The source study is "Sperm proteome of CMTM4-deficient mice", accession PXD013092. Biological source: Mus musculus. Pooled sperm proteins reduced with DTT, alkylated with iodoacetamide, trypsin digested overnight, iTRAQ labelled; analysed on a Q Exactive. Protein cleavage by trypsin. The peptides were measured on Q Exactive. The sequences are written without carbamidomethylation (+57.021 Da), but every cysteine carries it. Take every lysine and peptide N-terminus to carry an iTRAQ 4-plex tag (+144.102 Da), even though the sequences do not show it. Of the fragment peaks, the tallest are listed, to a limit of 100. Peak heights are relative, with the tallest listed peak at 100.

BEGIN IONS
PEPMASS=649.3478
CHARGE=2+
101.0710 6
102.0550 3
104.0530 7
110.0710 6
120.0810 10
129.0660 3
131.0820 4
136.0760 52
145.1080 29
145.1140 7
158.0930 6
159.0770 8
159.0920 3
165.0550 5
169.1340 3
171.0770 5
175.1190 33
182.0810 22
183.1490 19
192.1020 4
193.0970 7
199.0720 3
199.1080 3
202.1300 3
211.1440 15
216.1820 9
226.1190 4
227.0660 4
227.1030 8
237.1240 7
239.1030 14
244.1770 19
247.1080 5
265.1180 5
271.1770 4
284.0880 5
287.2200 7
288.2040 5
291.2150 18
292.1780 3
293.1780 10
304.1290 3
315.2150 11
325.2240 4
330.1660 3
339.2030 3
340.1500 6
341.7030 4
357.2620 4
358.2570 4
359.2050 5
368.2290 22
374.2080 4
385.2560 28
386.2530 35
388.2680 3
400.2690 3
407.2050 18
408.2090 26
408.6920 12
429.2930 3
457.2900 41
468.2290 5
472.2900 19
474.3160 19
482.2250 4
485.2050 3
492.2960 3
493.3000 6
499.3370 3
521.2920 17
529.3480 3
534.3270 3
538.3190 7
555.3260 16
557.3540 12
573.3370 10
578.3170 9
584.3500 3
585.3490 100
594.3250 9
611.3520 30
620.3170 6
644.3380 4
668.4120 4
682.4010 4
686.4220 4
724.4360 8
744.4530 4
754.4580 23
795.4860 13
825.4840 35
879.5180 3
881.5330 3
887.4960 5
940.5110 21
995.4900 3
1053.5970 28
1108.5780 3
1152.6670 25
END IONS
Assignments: 101.07: Q immonium, 136.08: Y immonium, 145.11: cleaved tag, 182.08: y(1), 202.13: b(1), 239.10: y(2), 287.22: a(2), 315.22: b(2), 339.20: int. QPL, 340.15: y(3), 358.26: a(3), 374.21: int. PLY, 386.25: b(3), 429.29: a(4), 457.29: b(4), 485.21: y(4)-18, 557.35: a(5), 585.35: b(5), 682.40: b(6), 795.49: b(7)
Putative IDs:
1. GIAAQPLYTGY (very high, 99%)
Molecular formula: C58[13C]3H92N13[15N]O17; Precursor error: -2.0 ppm; Bonds covered: 10 of 10; From protein: Beta-hexosaminidase subunit beta (Hexb, P20060); Position in protein: 519-529; Protein's organism: Mus musculus; Specificity: one end was not made by the enzyme; Order not shown by the fragments: none